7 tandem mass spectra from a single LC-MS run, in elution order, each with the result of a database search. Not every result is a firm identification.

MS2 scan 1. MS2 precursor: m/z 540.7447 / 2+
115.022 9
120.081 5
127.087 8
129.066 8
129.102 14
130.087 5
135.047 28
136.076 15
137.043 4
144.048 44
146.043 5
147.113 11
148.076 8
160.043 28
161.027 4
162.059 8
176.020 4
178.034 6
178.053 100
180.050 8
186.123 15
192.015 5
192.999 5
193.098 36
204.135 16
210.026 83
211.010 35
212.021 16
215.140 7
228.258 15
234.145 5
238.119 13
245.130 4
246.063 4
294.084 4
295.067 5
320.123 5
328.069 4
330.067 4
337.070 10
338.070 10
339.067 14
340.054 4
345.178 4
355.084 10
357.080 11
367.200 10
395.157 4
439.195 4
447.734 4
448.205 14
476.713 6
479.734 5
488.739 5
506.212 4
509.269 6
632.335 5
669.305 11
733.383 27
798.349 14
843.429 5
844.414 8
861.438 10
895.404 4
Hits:
#1 AGGPEC[Carbamidomethyl]FQSK (prob. 90%)
Labelled peaks: 147.113 [y1], 234.145 [y2], 509.269 [y4], 669.305 [y5], 798.349 [y6], 895.404 [y7], 448.205 [y7 2+], 476.713 [y8 2+], 129.066 [b2], 129.102 [y1-H2O], 130.087 [y1-NH3], 345.178 [y3-NH3], 439.195 [y7-H2O 2+], 120.081 [imm(F)]

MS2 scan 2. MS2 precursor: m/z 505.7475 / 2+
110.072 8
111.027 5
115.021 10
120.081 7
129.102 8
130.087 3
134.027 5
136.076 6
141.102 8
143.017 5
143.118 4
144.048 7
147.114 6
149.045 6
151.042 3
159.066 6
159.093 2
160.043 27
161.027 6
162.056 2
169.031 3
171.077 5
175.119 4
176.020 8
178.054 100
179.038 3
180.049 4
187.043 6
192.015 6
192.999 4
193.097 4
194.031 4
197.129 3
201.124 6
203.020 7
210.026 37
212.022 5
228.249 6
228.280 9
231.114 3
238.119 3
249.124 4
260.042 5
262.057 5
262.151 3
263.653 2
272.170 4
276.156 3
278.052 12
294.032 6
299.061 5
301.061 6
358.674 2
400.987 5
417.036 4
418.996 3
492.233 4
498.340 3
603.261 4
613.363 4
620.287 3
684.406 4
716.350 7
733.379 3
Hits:
#1 EFLQTDEK as its M+1 isotope (prob. 80%)
#2 something else (prob. 20%)
Labelled peaks: 147.114 [y1], 276.156 [y2], 492.233 [y4], 620.287 [y5], 733.379 [y6], 129.102 [y1-H2O], 130.087 [y1-NH3], 603.261 [y5-NH3], 716.350 [y6-NH3], 358.674 [y6-NH3 2+], 249.124 [a2], 120.081 [imm(F)]

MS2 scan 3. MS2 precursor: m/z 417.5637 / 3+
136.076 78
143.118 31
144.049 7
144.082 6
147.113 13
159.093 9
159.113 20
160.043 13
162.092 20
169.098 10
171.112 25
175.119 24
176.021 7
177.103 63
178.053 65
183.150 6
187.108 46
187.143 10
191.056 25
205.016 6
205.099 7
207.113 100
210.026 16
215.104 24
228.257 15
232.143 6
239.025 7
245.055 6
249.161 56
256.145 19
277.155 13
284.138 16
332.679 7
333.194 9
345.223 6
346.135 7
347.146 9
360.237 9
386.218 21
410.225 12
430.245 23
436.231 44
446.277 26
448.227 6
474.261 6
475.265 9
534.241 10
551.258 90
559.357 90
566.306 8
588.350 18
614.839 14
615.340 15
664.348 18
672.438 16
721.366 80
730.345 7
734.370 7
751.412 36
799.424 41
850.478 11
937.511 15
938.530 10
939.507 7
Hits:
#1 VDVSVYLD[Carbamidomethyl]RK (prob. 30%)
#2 VDVSVYLDRK[Carbamidomethyl] (prob. 30%)
#3 something else (prob. 40%)
The peaks do not settle the modification site.
Labelled peaks, assuming the first: 147.113 [y1], 475.265 [y3], 588.350 [y4], 751.412 [y5], 850.478 [y6], 937.511 [y7], 215.104 [b2], 187.108 [a2], 136.076 [imm(Y)]

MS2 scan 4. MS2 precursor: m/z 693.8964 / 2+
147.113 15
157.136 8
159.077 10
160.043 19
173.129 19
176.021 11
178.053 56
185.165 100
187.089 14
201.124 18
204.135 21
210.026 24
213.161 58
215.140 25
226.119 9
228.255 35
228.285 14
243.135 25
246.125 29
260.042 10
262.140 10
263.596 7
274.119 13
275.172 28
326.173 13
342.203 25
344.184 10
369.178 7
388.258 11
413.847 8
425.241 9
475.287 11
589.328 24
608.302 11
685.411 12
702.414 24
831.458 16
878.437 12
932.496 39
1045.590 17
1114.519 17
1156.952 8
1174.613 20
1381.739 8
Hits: no peptide assigned

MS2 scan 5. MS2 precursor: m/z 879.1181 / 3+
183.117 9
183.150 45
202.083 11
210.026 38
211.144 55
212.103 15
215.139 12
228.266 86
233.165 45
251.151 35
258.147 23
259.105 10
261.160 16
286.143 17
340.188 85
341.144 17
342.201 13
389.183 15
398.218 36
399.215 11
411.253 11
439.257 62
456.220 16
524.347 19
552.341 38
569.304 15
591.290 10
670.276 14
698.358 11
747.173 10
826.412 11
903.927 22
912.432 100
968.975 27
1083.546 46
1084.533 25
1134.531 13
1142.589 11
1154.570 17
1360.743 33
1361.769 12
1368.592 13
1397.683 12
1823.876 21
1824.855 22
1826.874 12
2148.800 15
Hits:
#1 FIPLEVLPNESGGQAGSLQELH[Carbamidomethyl]DK (prob. 35%)
#2 FIPLEVLPNESGGQAGSLQELHD[Carbamidomethyl]K (prob. 5%)
#3 something else (prob. 60%)
The peaks do not settle the modification site.
Labelled peaks, assuming the first: 456.220 [y3], 569.304 [y4], 698.358 [y5], 826.412 [y6], 1083.546 [y9], 1154.570 [y10], 1823.876 [y17], 912.432 [y17 2+], 968.975 [y18 2+], 261.160 [b2], 903.927 [y17-NH3 2+], 233.165 [a2], 202.083 [int(SGG)], 258.147 [int(GSL)], 340.188 [int(PLE)], 341.144 [int(PNE)], 342.201 [int(LEV)], 439.257 [int(PLEV)], 552.341 [int(PLEVL)]

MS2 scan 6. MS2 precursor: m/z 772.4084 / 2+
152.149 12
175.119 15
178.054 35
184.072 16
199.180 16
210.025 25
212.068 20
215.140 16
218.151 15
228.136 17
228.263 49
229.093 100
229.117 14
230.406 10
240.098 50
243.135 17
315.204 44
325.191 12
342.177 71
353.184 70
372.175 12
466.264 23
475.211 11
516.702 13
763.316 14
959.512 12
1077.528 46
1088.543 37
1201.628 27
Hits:
#1 NNLIEEIEEGALAK as its M+1 isotope (prob. 90%)
Labelled peaks: 218.151 [y2], 959.512 [y9], 1088.543 [y10], 1201.628 [y11], 229.093 [b2], 342.177 [b3], 212.068 [b2-NH3], 372.175 [int(IEE)]

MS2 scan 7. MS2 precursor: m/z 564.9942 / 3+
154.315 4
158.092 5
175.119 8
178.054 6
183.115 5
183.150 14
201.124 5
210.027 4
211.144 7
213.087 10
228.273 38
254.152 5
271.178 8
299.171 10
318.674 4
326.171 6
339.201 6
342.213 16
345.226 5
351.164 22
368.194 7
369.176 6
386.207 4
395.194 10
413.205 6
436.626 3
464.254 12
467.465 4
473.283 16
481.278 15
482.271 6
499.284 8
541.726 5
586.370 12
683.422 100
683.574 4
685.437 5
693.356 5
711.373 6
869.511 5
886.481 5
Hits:
#1 [Carbamidomethyl]-QISLPDLSVPLQLGR (prob. 75%)
#2 something else (prob. 25%)
Labelled peaks: 175.119 [y1], 345.226 [y3], 473.283 [y4], 586.370 [y5], 683.422 [y6], 342.213 [y6 2+], 869.511 [y8], 299.171 [b2], 386.207 [b3], 499.284 [b4], 711.373 [b6], 368.194 [b3-H2O], 369.176 [b3-NH3], 481.278 [b4-H2O], 693.356 [b6-H2O], 158.092 [a1], 271.178 [a2], 183.115 [int(IS-H2O)], 183.150 [int(LP-CO)], 201.124 [int(IS)], 211.144 [int(LP)], 213.087 [int(PD)], 326.171 [int(LPD)], 339.201 [int(PLQ)], 413.205 [int(SLPD)]

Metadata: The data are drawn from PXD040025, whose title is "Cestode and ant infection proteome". Sampled organism(s): Temnothorax nylanderi. The sample was digested using trypsin. Instrument: Q Exactive HF; fragmentation: HCD.